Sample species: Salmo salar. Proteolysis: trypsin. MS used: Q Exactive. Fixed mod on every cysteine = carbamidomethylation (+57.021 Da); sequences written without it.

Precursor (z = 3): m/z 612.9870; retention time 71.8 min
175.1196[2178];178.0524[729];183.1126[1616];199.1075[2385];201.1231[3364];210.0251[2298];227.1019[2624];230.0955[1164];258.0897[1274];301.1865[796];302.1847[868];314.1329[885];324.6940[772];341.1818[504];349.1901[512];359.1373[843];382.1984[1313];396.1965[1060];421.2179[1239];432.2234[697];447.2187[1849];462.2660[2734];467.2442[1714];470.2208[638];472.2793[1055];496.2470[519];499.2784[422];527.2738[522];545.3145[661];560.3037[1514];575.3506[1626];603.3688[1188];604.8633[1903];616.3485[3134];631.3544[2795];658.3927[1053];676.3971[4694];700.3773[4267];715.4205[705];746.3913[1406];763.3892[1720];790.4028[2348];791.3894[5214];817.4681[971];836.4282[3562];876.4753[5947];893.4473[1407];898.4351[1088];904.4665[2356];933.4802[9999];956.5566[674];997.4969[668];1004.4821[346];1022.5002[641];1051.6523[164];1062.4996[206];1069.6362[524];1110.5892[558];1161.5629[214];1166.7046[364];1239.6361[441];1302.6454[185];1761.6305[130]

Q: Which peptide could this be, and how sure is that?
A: YTRPICIPCTISSIR (near certain)

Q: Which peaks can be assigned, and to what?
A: 175.1196: y1; 183.1126: IS-H2O internal; 201.1231: IS internal; 230.0955: PC-CO internal; 258.0897: PC internal; 359.1373: PCT internal; 396.1965: b6++; 421.2179: b3; 462.2660: y4; 467.2442: y8++; 527.2738: RPIC internal; 575.3506: y5; 631.3544: b5; 658.3927: y6-H2O; 676.3971: y6; 763.3892: a6; 791.3894: b6; 836.4282: y7; 876.4753: a7; 904.4665: b7; 933.4802: y8; 1161.5629: b9; 1302.6454: y11-NH3